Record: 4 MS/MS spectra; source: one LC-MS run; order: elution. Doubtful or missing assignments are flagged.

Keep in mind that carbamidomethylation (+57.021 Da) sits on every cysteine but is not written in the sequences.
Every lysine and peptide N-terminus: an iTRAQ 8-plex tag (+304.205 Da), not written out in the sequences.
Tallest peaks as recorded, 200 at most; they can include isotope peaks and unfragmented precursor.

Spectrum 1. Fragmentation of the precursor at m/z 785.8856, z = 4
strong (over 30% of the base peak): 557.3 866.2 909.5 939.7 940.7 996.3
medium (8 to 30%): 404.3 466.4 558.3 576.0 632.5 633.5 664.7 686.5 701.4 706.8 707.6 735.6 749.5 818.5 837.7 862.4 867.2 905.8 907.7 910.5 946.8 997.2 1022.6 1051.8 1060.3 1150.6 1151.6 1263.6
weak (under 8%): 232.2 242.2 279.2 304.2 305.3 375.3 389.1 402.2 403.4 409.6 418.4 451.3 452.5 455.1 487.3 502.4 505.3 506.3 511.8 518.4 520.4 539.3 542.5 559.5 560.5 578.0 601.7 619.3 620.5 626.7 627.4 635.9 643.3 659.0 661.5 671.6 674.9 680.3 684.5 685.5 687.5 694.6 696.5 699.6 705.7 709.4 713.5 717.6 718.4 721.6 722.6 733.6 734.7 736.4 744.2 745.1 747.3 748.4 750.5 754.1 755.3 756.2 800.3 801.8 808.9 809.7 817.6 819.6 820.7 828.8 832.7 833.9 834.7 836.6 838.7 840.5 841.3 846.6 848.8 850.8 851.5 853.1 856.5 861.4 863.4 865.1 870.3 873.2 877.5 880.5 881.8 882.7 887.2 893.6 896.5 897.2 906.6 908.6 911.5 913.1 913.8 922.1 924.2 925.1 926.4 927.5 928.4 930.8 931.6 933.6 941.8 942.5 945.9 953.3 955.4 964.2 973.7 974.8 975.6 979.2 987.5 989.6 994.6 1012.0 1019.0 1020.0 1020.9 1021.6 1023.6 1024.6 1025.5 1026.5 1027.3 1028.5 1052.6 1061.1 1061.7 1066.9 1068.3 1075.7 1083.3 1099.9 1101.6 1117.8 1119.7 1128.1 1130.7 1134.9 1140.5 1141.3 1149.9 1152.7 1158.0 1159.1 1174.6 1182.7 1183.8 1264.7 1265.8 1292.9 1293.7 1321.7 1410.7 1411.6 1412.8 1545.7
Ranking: {"VTDECIQIM[+15.9949]GGM[+31.9898]GFMKEPGVER": "70%", "VTDECIQIMGGM[+31.9898]GFM[+15.9949]KEPGVER": "10%", "VTDECIQIM[+31.9898]GGMGFM[+15.9949]KEPGVER": "10%"}
The peaks do not settle the modification site.
From protein: Very long-chain specific acyl-CoA dehydrogenase, mitochondrial (Acadvl, P45953)
Fragment assignments for the leading candidate: 304.2 y2, 557.3 y5, 686.5 y6, 837.7 y12 2+, 866.2 y13 2+, 939.7 y14 2+, 996.3 y15 2+, 664.7 y15 3+, 1060.3 y16 2+, 404.3 b1, 505.3 b2, 620.5 b3, 749.5 b4, 909.5 b5, 1022.6 b6, 1150.6 b7, 576.0 b7 2+, 1263.6 b8, 632.5 b8 2+, 1410.7 b9, 946.8 b14 2+, 539.3 y5-H2O, 506.3 b2 isotope, 558.3 y5 isotope, 687.5 y6 isotope, 750.5 b4 isotope, 910.5 b5 isotope, 1023.6 b6 isotope, 1151.6 b7 isotope, 1264.7 b8 isotope, 1411.6 b9 isotope

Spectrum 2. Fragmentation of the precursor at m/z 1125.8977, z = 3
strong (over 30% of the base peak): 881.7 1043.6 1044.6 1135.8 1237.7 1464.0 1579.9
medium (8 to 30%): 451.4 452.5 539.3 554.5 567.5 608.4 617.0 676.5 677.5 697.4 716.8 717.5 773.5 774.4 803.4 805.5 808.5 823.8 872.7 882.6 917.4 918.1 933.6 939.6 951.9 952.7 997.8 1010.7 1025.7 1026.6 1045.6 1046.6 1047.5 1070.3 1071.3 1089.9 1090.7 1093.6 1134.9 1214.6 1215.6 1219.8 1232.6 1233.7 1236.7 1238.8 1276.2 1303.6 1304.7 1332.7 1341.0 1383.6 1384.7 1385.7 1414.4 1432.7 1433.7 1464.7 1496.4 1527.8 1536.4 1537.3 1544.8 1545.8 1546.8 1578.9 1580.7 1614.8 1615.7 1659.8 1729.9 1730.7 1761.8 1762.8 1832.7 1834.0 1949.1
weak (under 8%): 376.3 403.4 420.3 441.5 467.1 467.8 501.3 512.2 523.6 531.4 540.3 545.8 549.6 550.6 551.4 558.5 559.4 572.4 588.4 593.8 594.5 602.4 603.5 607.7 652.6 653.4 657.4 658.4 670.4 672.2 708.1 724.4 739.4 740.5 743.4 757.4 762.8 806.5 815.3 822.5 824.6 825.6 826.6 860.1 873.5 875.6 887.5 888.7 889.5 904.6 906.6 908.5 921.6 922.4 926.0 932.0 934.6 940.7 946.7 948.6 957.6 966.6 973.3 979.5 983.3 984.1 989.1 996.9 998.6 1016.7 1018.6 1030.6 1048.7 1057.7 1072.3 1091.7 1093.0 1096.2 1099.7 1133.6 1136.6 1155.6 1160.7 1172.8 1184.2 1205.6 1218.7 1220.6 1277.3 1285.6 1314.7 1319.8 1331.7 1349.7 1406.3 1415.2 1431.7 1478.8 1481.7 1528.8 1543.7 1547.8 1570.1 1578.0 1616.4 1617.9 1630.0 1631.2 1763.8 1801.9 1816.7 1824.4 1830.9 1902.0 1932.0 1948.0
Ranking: {"AYHEQLSVAEITN[+0.9840]ACFEPANQM[+15.9949]VK": "98%"}
Chemical formula: C133[13C]14H231N37[15N]2O47S2 | Share of listed intensity explained: 26% | Bonds covered: 21 of 23 | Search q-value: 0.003
Fragment assignments: 451.4 y1, 697.4 y3, 825.6 y4, 939.6 y5, 1010.7 y6, 554.5 y7 2+, 1236.7 y8, 1383.6 y9, 1543.7 y10, 1614.8 y11, 1729.9 y12, 1830.9 y13, 376.3 b1, 539.3 b2, 676.5 b3, 805.5 b4, 933.6 b5, 1133.6 b7, 567.5 b7 2+, 1232.6 b8, 617.0 b8 2+, 1303.6 b9, 1432.7 b10, 1545.8 b11, 773.5 b11 2+, 823.8 b12 2+, 881.7 b13 2+, 1276.2 b20 2+, 808.5 y4-NH3, 921.6 y5-H2O, 658.4 b3-H2O, 1214.6 b8-H2O, 1527.8 b11-H2O, 872.7 b13-H2O 2+, 452.5 y1 isotope, 540.3 b2 isotope, 806.5 b4 isotope, 826.6 y4 isotope, 922.4 y5-H2O isotope, 934.6 b5 isotope, 940.7 y5 isotope, 1215.6 b8-H2O isotope, 1546.8 b11 isotope, 1730.7 y12 isotope

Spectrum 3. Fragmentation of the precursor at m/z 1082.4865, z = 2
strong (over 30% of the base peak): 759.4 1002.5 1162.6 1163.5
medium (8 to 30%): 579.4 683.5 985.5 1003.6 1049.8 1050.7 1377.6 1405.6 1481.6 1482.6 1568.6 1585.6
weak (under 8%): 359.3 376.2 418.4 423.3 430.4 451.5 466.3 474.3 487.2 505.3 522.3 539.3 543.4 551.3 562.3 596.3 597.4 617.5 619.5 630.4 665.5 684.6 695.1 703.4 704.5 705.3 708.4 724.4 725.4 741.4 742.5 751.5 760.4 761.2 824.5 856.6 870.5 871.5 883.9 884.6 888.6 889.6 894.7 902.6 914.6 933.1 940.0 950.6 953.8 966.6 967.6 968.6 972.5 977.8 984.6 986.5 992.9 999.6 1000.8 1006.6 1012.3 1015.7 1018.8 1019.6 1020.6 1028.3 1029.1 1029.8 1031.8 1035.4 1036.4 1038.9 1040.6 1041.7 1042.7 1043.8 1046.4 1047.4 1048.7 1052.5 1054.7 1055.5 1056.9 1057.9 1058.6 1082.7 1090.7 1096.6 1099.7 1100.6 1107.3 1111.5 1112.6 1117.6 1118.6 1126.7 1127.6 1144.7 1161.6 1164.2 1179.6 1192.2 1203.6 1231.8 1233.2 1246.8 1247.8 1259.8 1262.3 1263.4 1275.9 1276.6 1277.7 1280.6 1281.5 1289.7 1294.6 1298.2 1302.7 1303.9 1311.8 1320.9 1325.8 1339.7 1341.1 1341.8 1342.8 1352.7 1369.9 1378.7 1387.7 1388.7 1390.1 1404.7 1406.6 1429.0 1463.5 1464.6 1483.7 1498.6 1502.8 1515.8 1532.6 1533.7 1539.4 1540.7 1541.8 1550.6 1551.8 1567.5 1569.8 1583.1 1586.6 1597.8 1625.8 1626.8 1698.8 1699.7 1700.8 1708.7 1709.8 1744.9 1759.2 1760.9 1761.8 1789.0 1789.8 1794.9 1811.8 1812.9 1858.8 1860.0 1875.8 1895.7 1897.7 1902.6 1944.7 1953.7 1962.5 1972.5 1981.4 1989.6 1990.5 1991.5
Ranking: {"LIS[+79.9663]WYDNEYGYSNR": "75%", "LISWY[+79.9663]DNEYGYSNR": "20%"}
The peaks do not settle the modification site.
Fragment assignments for the leading candidate: 539.3 y4, 596.3 y5, 759.4 y6, 1002.5 y8, 1117.6 y9, 1280.6 y10, 884.6 b4, 1047.4 b5, 1162.6 b6, 1276.6 b7, 1405.6 b8, 1568.6 b9, 1625.8 b10, 1789.0 b11, 1875.8 b12, 522.3 y4-NH3, 579.4 y5-NH3, 984.6 y8-H2O, 985.5 y8-NH3, 1144.7 b6-H2O, 1388.7 b8-NH3, 856.6 a4, 1019.6 a5, 1377.6 a8, 597.4 y5 isotope, 760.4 y6 isotope, 986.5 y8-NH3 isotope, 1003.6 y8 isotope, 1118.6 y9 isotope, 1163.5 b6 isotope, 1277.7 b7 isotope, 1281.5 y10 isotope, 1406.6 b8 isotope, 1569.8 b9 isotope, 1626.8 b10 isotope, 1789.8 b11 isotope

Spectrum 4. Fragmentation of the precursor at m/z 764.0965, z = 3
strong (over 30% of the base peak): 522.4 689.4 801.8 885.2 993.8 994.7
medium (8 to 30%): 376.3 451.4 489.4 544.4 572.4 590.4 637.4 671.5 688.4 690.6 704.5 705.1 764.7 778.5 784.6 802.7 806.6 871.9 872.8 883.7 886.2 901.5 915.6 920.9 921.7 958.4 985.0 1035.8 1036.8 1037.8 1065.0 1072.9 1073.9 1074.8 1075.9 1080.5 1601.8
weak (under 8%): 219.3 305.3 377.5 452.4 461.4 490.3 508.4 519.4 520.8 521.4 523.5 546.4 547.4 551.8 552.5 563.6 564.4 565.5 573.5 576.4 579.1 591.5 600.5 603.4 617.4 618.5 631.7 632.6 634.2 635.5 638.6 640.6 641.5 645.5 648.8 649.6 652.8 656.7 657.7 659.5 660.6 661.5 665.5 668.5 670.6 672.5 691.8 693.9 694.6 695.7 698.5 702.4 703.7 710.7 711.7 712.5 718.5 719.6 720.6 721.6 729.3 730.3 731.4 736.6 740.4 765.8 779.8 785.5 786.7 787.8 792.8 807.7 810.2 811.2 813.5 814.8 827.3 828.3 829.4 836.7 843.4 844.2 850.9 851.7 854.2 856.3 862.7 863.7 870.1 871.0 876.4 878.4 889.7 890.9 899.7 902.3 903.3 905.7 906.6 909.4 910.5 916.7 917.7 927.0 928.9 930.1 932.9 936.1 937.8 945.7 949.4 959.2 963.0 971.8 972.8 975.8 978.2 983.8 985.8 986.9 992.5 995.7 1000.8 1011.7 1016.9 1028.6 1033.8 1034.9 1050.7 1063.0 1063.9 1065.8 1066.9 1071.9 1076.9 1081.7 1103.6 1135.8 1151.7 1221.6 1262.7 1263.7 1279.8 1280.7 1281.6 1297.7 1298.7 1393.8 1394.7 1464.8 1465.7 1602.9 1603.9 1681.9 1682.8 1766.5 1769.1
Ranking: unidentified

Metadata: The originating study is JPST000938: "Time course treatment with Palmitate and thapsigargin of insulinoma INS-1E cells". Material from Rattus rattus was analysed. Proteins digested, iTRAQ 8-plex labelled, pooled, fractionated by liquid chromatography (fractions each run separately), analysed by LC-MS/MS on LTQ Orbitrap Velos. The sample: material: INS-1E insulinoma cells; strain: INS-1E. Protease used: trypsin. The peptide ions were fragmented by CID; the mass spectrometer was LTQ Orbitrap Velos. Fragments were measured at unit resolution, so match them within 0.5 m/z.